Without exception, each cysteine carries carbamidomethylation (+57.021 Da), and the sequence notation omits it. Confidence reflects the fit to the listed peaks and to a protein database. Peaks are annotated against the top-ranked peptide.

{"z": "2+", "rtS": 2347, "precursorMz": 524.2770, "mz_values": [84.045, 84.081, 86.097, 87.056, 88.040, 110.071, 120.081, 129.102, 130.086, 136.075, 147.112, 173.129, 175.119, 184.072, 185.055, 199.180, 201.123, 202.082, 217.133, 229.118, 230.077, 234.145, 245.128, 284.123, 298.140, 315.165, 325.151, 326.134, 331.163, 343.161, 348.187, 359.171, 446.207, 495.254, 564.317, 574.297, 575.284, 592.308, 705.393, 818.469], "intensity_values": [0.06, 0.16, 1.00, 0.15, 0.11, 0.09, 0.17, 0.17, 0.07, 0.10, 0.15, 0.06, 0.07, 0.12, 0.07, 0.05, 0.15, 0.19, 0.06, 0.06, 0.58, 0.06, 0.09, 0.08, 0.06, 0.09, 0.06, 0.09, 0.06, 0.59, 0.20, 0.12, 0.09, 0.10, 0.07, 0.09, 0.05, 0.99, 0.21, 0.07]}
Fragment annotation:
147.112  y1
234.145  y2
348.187  y3
495.254  y4
592.308  y5
705.393  y6
818.469  y7
230.077  b2
343.161  b3
129.102  y1-H2O
130.086  y1-NH3
331.163  y3-NH3
574.297  y5-H2O
575.284  y5-NH3
325.151  b3-H2O
326.134  b3-NH3
87.056  a1
202.082  a2
315.165  a3
201.123  int(DL-CO)
217.133  int(PF-CO)
229.118  int(DL)
245.128  int(PF)
359.171  int(PFN)
84.081  K-NH3 immonium
86.097  L/I immonium
88.040  D immonium
120.081  F immonium
Candidates: {"NDLLPFNSK": 0.99}
Formula: C47H74N12O15
Calculated mass: 1046.5397 Da
Share of listed intensity explained: 87%
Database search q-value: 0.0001
Protein's organism: Toxoplasma gondii
Measured neutral mass: 1046.539 Da

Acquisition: Derived from Toxoplasma gondii GT1. Digestion: trypsin. Mass spectrometer used: Q Exactive Plus.